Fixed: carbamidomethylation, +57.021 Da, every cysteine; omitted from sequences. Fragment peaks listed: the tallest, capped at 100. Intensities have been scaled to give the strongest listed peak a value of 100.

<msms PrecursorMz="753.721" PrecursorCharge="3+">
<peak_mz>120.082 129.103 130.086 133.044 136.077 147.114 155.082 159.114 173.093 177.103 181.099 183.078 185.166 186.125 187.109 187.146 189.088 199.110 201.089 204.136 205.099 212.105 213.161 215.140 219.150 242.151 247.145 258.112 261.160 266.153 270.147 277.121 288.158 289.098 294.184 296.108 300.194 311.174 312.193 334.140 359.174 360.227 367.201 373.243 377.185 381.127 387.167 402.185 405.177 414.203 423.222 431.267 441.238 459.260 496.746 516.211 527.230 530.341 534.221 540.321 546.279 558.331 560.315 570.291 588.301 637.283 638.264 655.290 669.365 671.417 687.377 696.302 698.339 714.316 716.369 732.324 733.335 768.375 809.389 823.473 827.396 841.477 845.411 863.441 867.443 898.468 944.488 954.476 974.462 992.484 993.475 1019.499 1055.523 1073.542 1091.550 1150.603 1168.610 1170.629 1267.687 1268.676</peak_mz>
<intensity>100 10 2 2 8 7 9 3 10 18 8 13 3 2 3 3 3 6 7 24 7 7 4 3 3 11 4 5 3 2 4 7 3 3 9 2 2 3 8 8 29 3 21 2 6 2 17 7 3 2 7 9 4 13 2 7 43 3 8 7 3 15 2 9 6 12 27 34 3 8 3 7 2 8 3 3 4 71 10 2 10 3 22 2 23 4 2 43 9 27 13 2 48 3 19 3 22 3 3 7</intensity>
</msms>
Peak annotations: imm. F = 120.082, y1-H2O = 129.103, y1-NH3 = 130.086, imm. C(cam) = 133.044, imm. Y = 136.077, y1 = 147.114, a2 = 173.093, int. GF-CO = 177.103, int. PT-H2O = 181.099, b2-H2O = 183.078, int. VL-CO = 185.166, y2-H2O = 186.125, y2-NH3 = 187.109, int. TL-CO = 187.146, int. TS = 189.088, int. PT = 199.110, b2 = 201.089, y2 = 204.136, int. GF = 205.099, int. VL = 213.161, int. TL = 215.140, int. FV-CO = 219.150, int. IQ = 242.151, int. FV = 247.145, b3 = 258.112, int. LF = 261.160, int. TSV-H2O = 270.147, int. FE = 277.121, int. TSV = 288.158, int. QC = 289.098, int. PTL-H2O = 294.184, int. SVI = 300.194, int. PTL = 312.193, int. GFE = 334.140, y3 = 367.201, a4 = 377.185, int. CYG = 381.127, b4-H2O = 387.167, int. IQC = 402.185, b4 = 405.177, int. EPTL = 441.238, int. PTLF = 459.260, b5-H2O = 516.211, y4 = 527.230, b5 = 534.221, int. PTLFV = 558.331, y5-NH3 = 638.264, y5 = 655.290, int. PTLFVL = 671.417, b7-H2O = 714.316, b7 = 732.324, y6 = 768.375, b8-H2O = 827.396, b8 = 845.411, y7 = 867.443, y8 = 954.476, b9-H2O = 974.462, b9 = 992.484, y9 = 1055.523, b10-H2O = 1073.542, b10 = 1091.550, y10-H2O = 1150.603, y10 = 1168.610, y11 = 1267.687
Call: EAGFEPTLFVLTSVIQCYGK
Confidence: 0.99
PTMs: only the fixed ones; Explained intensity: 81%; Bond coverage: 17 of 19

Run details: The sample analysed here came from Arabidopsis thaliana. Sample details: strain: Col-0; genotype: wild type; material: seedlings (cotyledons); treatment: lincomycin; time: 6 days after sowing; extract: soluble protein fraction. Cleavage enzyme: trypsin. Acquired on Q Exactive.